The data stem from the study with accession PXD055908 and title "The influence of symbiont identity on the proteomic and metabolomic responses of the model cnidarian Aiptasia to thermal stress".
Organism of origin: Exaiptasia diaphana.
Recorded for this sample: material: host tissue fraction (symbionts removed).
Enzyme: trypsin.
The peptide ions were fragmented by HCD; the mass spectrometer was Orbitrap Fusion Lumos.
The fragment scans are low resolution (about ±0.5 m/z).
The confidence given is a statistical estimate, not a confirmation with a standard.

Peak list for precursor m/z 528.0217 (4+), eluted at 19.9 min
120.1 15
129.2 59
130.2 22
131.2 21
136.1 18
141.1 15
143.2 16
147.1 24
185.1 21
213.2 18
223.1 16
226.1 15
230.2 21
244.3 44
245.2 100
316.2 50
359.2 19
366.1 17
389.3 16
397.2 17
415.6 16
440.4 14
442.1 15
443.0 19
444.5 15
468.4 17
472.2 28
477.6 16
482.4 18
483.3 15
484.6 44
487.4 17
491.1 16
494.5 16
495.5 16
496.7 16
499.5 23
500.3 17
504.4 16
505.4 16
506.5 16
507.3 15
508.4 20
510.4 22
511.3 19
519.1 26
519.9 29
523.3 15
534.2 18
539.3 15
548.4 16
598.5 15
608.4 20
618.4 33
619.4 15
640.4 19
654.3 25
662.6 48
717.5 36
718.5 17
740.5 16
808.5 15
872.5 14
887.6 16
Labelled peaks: 147.1 y1 +K, 389.3 y3 +KN, 504.4 y4 +D, 618.4 y5 +N, 717.5 y6 +V, 887.6 y8 +GL, 508.4 y9(2+) +Q, 523.3 b4, 440.4 b7(2+) +LEN, 491.1 b8(2+) +T, 640.4 b11(2+) +NQG, 129.2 y1-H2O, 244.3 a2, 619.4 y5+i, 718.5 y6+i
Sequences that fit: {"(+57.02)-TINHLENTNQGLVNDKNK": "65%", "TINH(+57.02)LENTNQGLVNDKNK": "10%"}
Measured neutral mass: 2108.058 Da